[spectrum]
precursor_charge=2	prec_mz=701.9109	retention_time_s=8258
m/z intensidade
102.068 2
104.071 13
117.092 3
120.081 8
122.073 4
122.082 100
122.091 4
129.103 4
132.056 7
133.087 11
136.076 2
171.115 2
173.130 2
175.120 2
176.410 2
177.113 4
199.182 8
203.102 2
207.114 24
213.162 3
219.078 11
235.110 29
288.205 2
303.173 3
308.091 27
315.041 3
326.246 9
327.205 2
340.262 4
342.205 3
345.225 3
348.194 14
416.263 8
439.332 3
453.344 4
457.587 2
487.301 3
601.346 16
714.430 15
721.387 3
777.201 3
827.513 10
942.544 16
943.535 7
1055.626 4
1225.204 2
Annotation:
ion	m/z
y1	175.120
y2	288.205
y3	345.225
y4	416.263
y5	487.301
y6	601.346
y7	714.430
y8	827.513
y9	942.544
y10	1055.626
b2	235.110
b3	348.194
a2	207.114
int LLD	342.205
imm F	120.081
Peptide call: SFLLDLLNAAGLR
Estimated confidence: very strong, 99%
Close rivals: n/a
Mods: none; Formula: C64H107N17O18; Monoisotopic mass: 1401.7980 Da; Error: +6.6 ppm; Share of listed intensity explained: 38%; Cleavages seen: 11 of 12; Observed mass: 1401.807 Da; Order taken from the database: S1-F2

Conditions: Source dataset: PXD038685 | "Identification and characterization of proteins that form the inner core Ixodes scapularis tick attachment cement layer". Species listed for the study: Ixodes scapularis and Oryctolagus cuniculus. Cleaved with trypsin. The mass spectrometer used for acquisition was Q Exactive HF.